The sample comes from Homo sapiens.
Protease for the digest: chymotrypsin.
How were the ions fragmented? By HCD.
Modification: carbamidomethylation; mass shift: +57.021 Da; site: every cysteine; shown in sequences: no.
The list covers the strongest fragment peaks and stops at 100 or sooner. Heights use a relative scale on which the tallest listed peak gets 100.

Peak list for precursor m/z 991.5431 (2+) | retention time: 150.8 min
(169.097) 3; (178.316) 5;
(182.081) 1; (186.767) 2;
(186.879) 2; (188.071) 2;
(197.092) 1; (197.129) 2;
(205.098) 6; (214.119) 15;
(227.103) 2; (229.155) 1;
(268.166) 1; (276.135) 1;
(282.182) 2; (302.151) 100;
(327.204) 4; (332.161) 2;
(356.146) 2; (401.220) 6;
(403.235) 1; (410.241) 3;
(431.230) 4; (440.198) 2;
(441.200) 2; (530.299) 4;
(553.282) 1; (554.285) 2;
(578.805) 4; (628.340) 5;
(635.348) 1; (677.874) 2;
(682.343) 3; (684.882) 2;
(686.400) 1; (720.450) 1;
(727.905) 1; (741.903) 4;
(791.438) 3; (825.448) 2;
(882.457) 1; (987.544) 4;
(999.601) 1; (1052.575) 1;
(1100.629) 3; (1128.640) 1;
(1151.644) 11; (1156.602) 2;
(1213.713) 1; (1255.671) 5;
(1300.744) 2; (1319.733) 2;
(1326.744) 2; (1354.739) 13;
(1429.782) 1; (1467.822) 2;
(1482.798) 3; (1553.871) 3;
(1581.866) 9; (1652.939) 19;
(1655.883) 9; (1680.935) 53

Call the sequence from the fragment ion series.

The precursor ion (m/z 991.5431, charge 2+) has a neutral mass of 1981.072 Da.

y fragments, read from the C-terminus, starting with one water and one proton (19.018):
y1 205.098: +186.080 = W
y2 302.151: +97.053 = P
y3 401.220: +99.069 = V
y? 987.544: +586.324 = a gap, left open
y? 1100.629: +113.085 = L/I
y? 1213.713: +113.084 = L/I
y? 1300.744: +87.031 = S
y? 1429.782: +129.038 = E
y? 1655.883: +226.101 = possibly E + P (order not shown)
Mass difference, last y ion to MH+: 326.20 = a gap, left open

b ions read from the N-terminal end; the starting point is a proton (1.007):
b2 214.119: +213.112 = possibly G + R, or N + V (order not shown)
b3 327.204: +113.085 = L/I
b? 682.343: +355.139 = a gap, left open
b? 882.457: +200.114 = possibly L/I + S, or T + V (order not shown)
b? 1151.644: +269.187 = possibly L/I + R (order not shown)
b? 1319.733: +168.089 = possibly A + P (order not shown)
b? 1482.798: +163.065 = Y
b? 1581.866: +99.068 = V
b? 1680.935: +99.069 = V
Delta mass, final b ion to full peptide (MH+ minus water): 283.13 = possibly P + W (order not shown)

Between the cleavages of b 1151.644 and y 987.544, by the precursor mass: 156.10 = R

Result: <gap 213.112>L<gap 226.101>ESLLR<gap 168.089>YVVPW, incomplete where a mass is shown. Any L could be I.

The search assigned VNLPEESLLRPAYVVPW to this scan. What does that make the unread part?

- VN: calculated 213.111, observed 213.112
- PE: calculated 226.095, observed 226.101
- PA: calculated 168.090, observed 168.089
Calculated mass 1981.067 Da; observed 1981.072 Da.

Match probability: 99%
Fragment matches:
y2 302.15
b15 1680.94
a15 1652.94
b2 214.12
b10 1151.64
b14 1581.87
y14 1655.88
y1 205.10
y3 401.22
b13 2+ 741.90
int PAYV 431.23
int PAYVV 530.30
b3 327.20
y8 987.54
b14 2+ 791.44
a14 1553.87
b13 1482.80
y9 1100.63
int PA 169.10
b6 682.34
int VP 197.13
int PAY 332.16
int PE 227.10
y11 1300.74
int PEE 356.15
b12 1319.73
y10 1213.71
b2-NH3 197.09
y12 1429.78
b8 882.46